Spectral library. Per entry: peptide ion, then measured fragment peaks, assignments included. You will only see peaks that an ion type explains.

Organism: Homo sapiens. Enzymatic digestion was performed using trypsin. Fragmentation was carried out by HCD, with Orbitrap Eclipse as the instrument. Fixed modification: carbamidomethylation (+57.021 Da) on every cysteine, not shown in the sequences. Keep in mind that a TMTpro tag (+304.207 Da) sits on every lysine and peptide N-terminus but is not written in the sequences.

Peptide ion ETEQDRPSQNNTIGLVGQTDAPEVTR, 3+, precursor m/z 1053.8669
1) 158.0920(54) "y1-NH3"
2) 175.1187(255) "y1"
3) 186.0868(49) "int(GQ)"
4) 199.1074(54) "int(PE-CO)"
5) 227.1022(305) "int(PE)"
6) 259.1396(135) "y2-NH3"
7) 276.1660(55) "y2"
8) 298.1395(93) "int(APE)"
9) 326.1705(152) "int(PEV)"
10) 358.2081(46) "y3-NH3"
11) 375.2346(199) "y3"
12) 406.2621(49) "a1"
13) 434.2559(92) "b1"
14) 584.3035(143) "y5-NH3"
15) 601.3300(156) "y5"
16) 654.3582(68) "y6-H2O"
17) 664.3447(53) "b3"
18) 672.3672(999) "y6"
19) 787.3918(60) "y7"
20) 852.9106(41) "b12²⁺"
21) 853.4059(58) "b12²⁺ iso1"
22) 907.4294(96) "b5"
23) 937.9594(83) "b14²⁺"
24) 938.4633(119) "b14²⁺ iso1"
25) 1046.5039(63) "b6-NH3"
26) 1073.5217(155) "y10"
27) 1118.5748(54) "y21-NH3²⁺"
28) 1172.5907(68) "y11"
29) 1173.5891(74) "y11 iso1"
30) 1342.6931(117) "y13"
Confidence in the match: very high, 99%

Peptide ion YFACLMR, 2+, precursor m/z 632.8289
1) 120.0807(104) "imm. F"
2) 136.0756(95) "imm. Y"
3) 158.0923(213) "y1-NH3"
4) 175.1188(999) "y1"
5) 289.1330(293) "y2-NH3"
6) 305.2143(314) "intact tag"
7) 306.1593(174) "y2"
8) 402.2182(115) "y3-NH3"
9) 419.2433(148) "y3"
10) 440.2827(148) "a1"
11) 468.2776(355) "b1"
12) 615.3458(275) "b2"
13) 686.3829(314) "b3"
14) 797.3782(100) "y6"
15) 818.4177(100) "a4"
16) 846.4131(224) "b4"
Confidence in the match: very high, 99%

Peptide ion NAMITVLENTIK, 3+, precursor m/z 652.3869
1) 197.1276(151) "int(IT-H2O)"
2) 198.0865(46) "int(NT-H2O)"
3) 201.1226(59) "int(TV)"
4) 215.1381(51) "int(IT)"
5) 216.0971(55) "int(NT)"
6) 243.1328(99) "int(LE)"
7) 305.2131(161) "intact tag"
8) 419.2558(87) "b1"
9) 451.3183(999) "y1"
10) 490.2927(256) "b2"
11) 564.4019(381) "y2"
12) 621.3327(575) "b3"
13) 665.4496(129) "y3"
14) 734.4165(335) "b4"
15) 761.4840(63) "y4-H2O"
16) 762.4658(63) "y4-NH3"
17) 779.4920(175) "y4"
18) 817.4535(466) "b5-H2O"
19) 835.4633(365) "b5"
20) 890.5208(54) "y5-H2O"
21) 891.5066(68) "y5-NH3"
22) 908.5326(74) "y5"
23) 916.5212(125) "b6-H2O"
24) 934.5312(221) "b6"
25) 1004.5902(58) "y6-NH3"
26) 1047.6129(85) "b7"
27) 1176.6553(64) "b8"
Confidence in the match: very high, 99%